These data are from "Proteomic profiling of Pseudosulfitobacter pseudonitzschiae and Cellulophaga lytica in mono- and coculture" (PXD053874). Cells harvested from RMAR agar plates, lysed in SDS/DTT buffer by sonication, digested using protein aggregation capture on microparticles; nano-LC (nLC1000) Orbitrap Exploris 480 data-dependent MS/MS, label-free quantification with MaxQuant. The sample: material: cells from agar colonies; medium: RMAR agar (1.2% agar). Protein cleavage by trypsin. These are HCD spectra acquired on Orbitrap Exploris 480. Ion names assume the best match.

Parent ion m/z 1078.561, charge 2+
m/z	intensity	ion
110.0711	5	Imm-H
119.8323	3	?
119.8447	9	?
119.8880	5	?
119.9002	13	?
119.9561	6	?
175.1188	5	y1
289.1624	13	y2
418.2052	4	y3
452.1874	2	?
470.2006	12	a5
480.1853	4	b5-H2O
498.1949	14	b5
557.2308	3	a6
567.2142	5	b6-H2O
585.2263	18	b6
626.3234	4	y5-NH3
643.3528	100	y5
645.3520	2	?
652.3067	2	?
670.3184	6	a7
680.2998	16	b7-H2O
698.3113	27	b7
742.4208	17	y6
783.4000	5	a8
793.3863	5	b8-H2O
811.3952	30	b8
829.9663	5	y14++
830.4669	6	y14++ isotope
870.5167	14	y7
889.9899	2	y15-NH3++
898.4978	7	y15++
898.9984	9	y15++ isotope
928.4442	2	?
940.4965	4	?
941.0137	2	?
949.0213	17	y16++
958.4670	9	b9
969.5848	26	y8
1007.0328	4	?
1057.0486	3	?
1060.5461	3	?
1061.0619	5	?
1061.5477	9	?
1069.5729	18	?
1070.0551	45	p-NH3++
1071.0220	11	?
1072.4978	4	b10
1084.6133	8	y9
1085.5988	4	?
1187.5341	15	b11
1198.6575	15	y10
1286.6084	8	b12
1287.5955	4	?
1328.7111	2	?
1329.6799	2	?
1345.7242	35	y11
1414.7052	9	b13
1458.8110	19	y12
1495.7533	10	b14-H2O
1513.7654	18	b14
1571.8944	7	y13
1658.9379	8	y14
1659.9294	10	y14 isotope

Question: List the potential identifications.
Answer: GSDTHSLIFNDVKVPKENR
Certainty: 0.99